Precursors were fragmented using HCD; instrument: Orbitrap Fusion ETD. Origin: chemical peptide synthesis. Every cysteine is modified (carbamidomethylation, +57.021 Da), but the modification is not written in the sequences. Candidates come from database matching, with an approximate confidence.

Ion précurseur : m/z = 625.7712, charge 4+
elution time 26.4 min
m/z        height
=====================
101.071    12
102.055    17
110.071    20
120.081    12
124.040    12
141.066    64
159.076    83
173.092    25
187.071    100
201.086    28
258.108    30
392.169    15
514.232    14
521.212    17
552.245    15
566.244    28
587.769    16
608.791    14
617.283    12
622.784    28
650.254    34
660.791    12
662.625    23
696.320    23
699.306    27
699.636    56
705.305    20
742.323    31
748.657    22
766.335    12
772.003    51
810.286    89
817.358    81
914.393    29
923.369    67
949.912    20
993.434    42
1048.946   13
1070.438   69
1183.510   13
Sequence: GEAEQSAGHPSEHLFICEECGR 99%
Modified residues: only the fixed ones
Calculated monoisotopic mass: 2499.0543 Da
Mass error: +0.5 ppm
Cleavages seen: 15 of 21
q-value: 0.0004
Precursor neutral mass: 2499.056 Da
Peaks accounted for: 187.071 b(2); 810.286 y(6); 159.076 a(2); 817.358 y(13)(2+); 1070.438 y(8); 923.369 y(7); 772.003 y(20)(3+); 993.434 y(17)(2+); 650.254 y(5); 258.108 b(3); 914.393 y(15)(2+); 201.086 internal EA; 173.092 internal EA-CO; 662.625 y(17)(3+); 110.071 immonium H; 949.912 y(16)(2+); 705.305 y(18)(3+); 102.055 immonium E; 521.212 y(4); 392.169 y(3); 1183.510 y(9); 1048.946 y(18)-NH3(2+); 120.081 immonium F; 660.791 y(10)(2+); 101.071 immonium Q